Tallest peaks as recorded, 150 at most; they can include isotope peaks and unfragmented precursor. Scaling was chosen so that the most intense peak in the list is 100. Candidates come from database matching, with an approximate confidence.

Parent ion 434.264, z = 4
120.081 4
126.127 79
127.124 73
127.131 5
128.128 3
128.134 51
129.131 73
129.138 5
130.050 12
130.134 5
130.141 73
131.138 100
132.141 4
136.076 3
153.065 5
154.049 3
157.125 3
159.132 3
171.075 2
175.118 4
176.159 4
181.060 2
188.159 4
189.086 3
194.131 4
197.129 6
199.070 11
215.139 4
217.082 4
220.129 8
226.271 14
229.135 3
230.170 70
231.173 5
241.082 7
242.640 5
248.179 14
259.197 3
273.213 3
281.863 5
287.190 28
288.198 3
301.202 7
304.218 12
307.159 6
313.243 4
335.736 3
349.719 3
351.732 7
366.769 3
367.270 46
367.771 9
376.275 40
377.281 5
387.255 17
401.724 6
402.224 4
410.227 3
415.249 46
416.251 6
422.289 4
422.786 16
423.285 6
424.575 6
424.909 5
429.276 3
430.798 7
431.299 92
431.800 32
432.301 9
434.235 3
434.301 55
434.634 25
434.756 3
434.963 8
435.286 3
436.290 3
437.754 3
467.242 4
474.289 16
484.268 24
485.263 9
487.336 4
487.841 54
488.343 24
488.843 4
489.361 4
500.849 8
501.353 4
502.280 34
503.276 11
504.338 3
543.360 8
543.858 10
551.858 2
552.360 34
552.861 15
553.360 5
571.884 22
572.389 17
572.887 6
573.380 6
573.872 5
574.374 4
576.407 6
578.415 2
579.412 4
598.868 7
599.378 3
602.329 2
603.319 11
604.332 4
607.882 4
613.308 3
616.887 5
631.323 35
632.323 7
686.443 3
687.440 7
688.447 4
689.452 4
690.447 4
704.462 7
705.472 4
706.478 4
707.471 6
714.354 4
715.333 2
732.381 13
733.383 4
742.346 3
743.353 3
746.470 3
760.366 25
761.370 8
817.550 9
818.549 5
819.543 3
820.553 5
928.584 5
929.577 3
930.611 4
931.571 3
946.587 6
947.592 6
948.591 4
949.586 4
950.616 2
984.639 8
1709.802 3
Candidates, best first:
1. [TMT6plex]-GQSEEIQK[TMT6plex]K[TMT6plex] (0.99)
Mods: a TMT 6/10/11-plex tag on the N-terminus, a TMT 6/10/11-plex tag on K8 and a TMT 6/10/11-plex tag on K9 | Molecular formula: C67[13C]12H135N16[15N]3O23 | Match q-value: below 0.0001 | From protein: Large ribosomal subunit protein eL24 (RPL24, P83731) | Protein positions: 62-70 | Measured neutral mass: 1733.027 Da
Ion assignments: 126.127 = tag reporter; 127.124 = tag reporter; 127.131 = tag reporter; 128.128 = tag reporter; 128.134 = tag reporter; 129.131 = tag reporter; 129.138 = tag reporter; 130.134 = tag reporter; 130.141 = tag reporter; 131.138 = tag reporter; 132.141 = tag reporter isotope; 189.086 = SE-CO internal; 199.070 = SE-H2O internal; 217.082 = SE internal; 230.170 = cleaved tag; 231.173 = cleaved tag isotope; 259.197 = a1; 287.190 = b1; 367.270 = y2^2+; 367.771 = y2^2+ isotope; 376.275 = y1; 377.281 = y1 isotope; 387.255 = a2; 415.249 = b2; 416.251 = b2 isotope; 422.786 = y3-NH3^2+; 423.285 = y3-NH3^2+ isotope; 431.299 = y3^2+; 431.800 = y3^2+ isotope; 432.301 = y3^2+ 2nd isotope; 474.289 = a3; 484.268 = b3-H2O; 487.841 = y4^2+; 488.343 = y4^2+ isotope; 488.843 = y4^2+ 2nd isotope; 502.280 = b3; 543.360 = y5-H2O^2+; 543.858 = y5-H2O^2+ isotope; 552.360 = y5^2+; 552.861 = y5^2+ isotope; 553.360 = y5^2+ 2nd isotope; 607.882 = y6-H2O^2+; 613.308 = b4-H2O; 616.887 = y6^2+; 631.323 = b4; 632.323 = b4 isotope; 760.366 = b5; 761.370 = b5 isotope

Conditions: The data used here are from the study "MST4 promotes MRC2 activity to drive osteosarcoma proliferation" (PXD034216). The biological material was derived from Homo sapiens. The sample: strain: SaOS-2; material: osteosarcoma cells; tmt mix: MST4 overexpression and empty vector control, three replicates each. For digestion, trypsin was used. Setup: Orbitrap Fusion, HCD.